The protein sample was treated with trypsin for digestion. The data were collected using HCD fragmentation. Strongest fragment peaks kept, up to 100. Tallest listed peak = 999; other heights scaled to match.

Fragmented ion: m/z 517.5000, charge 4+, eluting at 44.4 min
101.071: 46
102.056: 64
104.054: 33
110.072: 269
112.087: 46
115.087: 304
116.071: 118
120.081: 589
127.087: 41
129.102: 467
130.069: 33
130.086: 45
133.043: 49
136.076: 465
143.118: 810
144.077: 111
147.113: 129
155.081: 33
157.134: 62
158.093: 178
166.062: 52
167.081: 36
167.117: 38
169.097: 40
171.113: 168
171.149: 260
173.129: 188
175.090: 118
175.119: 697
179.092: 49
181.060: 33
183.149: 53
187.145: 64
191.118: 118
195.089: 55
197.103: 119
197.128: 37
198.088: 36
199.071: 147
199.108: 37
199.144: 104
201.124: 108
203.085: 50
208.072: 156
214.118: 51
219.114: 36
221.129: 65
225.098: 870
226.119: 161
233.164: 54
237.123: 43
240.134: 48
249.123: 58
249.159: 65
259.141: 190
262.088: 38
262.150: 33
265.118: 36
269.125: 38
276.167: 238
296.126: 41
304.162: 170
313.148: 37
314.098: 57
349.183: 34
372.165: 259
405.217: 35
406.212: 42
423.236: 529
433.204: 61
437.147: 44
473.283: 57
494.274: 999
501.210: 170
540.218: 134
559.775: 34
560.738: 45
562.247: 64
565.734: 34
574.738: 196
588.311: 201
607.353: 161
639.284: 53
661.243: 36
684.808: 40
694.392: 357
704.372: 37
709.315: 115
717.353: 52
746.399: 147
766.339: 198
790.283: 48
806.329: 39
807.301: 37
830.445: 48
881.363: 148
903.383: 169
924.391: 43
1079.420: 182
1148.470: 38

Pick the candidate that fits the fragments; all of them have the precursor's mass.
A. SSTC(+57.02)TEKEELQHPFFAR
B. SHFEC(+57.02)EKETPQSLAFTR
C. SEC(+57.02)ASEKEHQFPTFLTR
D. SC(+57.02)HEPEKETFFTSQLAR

The answer is B.

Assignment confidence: 90%
What each peak is: [(175.119, "y(1)"), (276.167, "y(2)"), (423.236, "y(3)"), (494.274, "y(4)"), (607.353, "y(5)"), (694.392, "y(6)"), (225.098, "b(2)"), (372.165, "b(3)"), (501.210, "b(4)"), (661.243, "b(5)"), (790.283, "b(6)"), (1148.470, "b(9)"), (574.738, "b(9) 2+"), (158.093, "y(1)-NH3"), (259.141, "y(2)-NH3"), (406.212, "y(3)-NH3"), (565.734, "b(9)-H2O 2+"), (197.103, "a(2)"), (171.113, "internal TP-CO"), (173.129, "internal SL-CO"), (191.118, "internal AF-CO"), (199.108, "internal TP"), (201.124, "internal SL"), (219.114, "internal AF"), (221.129, "internal FT-CO"), (226.119, "internal PQ"), (249.123, "internal FT"), (313.148, "internal PQS"), (437.147, "internal FEC(+57.02)"), (101.071, "immonium Q"), (102.056, "immonium E"), (110.072, "immonium H"), (112.087, "immonium R-NH3"), (120.081, "immonium F"), (133.043, "immonium C(cam)")]